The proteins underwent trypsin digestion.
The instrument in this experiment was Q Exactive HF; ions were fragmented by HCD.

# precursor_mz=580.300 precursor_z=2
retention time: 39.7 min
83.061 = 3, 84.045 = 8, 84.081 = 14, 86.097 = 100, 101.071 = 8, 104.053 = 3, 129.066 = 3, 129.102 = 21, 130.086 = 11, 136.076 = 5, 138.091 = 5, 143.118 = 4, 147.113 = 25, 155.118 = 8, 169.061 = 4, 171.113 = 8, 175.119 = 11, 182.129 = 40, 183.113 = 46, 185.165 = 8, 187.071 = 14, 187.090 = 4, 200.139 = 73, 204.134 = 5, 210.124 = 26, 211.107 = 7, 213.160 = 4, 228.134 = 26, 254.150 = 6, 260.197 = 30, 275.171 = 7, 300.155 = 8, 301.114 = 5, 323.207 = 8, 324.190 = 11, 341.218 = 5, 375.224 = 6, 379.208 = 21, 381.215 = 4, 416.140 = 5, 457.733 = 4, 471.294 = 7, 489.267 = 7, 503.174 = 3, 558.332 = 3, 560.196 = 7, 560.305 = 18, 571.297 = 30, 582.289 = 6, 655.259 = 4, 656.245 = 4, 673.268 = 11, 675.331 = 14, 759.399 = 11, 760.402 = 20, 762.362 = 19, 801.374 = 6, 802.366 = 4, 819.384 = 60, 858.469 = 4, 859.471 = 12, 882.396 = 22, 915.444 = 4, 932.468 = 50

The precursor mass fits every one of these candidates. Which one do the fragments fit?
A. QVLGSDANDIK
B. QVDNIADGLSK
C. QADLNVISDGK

Answer: A

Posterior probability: 0.99
What each peak is: Imm-Q-NH3 (84.045), Imm-K-NH3 (84.081), Imm-L/I (86.097), a1 (101.071), y1-H2O (129.102), y1-NH3 (130.086), int LG-CO (143.118), y1 (147.113), int LG (171.113), int VL-CO (185.165), int DA (187.071), a2 (200.139), b2-H2O (210.124), b2-NH3 (211.107), int VL (213.160), b2 (228.134), y2 (260.197), int DAN (301.114), b3-H2O (323.207), b3-NH3 (324.190), b3 (341.218), y3 (375.224), b4-NH3 (381.215), int DAND (416.140), y9-H2O 2+ (457.733), y4 (489.267), y5 (560.305), p-H2O 2+ (571.297), b6-H2O (582.289), y6 (675.331), y7 (762.362), y8-H2O (801.374), y8 (819.384), b9-H2O (882.396), y9-NH3 (915.444), y9 (932.468)